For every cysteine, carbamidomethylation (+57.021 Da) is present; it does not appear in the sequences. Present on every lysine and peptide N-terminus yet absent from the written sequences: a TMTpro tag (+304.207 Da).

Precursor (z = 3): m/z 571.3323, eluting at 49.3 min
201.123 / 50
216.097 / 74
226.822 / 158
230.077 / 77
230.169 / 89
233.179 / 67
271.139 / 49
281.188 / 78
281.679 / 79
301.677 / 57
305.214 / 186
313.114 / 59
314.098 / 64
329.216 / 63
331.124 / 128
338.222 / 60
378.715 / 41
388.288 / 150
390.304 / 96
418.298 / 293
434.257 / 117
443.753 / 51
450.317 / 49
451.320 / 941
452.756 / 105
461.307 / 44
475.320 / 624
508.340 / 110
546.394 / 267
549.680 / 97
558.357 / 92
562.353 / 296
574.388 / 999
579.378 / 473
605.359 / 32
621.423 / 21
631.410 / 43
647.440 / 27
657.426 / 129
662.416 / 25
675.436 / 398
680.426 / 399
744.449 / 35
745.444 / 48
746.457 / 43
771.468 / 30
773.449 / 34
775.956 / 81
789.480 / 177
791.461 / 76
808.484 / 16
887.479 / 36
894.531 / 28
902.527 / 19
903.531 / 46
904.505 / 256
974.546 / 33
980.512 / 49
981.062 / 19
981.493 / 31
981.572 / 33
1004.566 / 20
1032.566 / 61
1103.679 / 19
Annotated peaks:
ion	m/z
y1	451.320
y2	579.378
y3	680.426
y4	808.484
b1	418.298
b2	475.320
b3	574.388
b4	675.436
b5	789.480
b6	904.505
b7	1032.566
y2-NH3	562.353
y2-NH3++	281.679
y3-H2O	662.416
y4-NH3	791.461
b4-H2O	657.426
b5-H2O	771.468
b6-NH3	887.479
a1	390.304
a3	546.394
a4	647.440
a7	1004.566
int. VT	201.123
int. TN	216.097
int. ND	230.077
int. TND-H2O	313.114
int. TND	331.124
intact tag	305.214
Best candidate: LGVTNDQTQK, almost certain, 99%
Mods: only the fixed ones
Molecular formula: C61[13C]14H128N16[15N]4O24
Calculated mass: 1710.9761 Da
Share of listed intensity explained: 74%
Source protein: Valine--tRNA ligase (valS, Q6MQK8)

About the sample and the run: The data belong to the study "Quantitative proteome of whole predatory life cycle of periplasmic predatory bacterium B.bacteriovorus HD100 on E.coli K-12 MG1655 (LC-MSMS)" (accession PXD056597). The sample was sourced from Bdellovibrio bacteriovorus HD100. Conditions of this sample: strain: HD100 and K-12 MG1655; material: cell pellet; genotype: wild type; medium: Ca/HEPES buffer. The protease here was trypsin. Analysis was carried out on Orbitrap Fusion Lumos.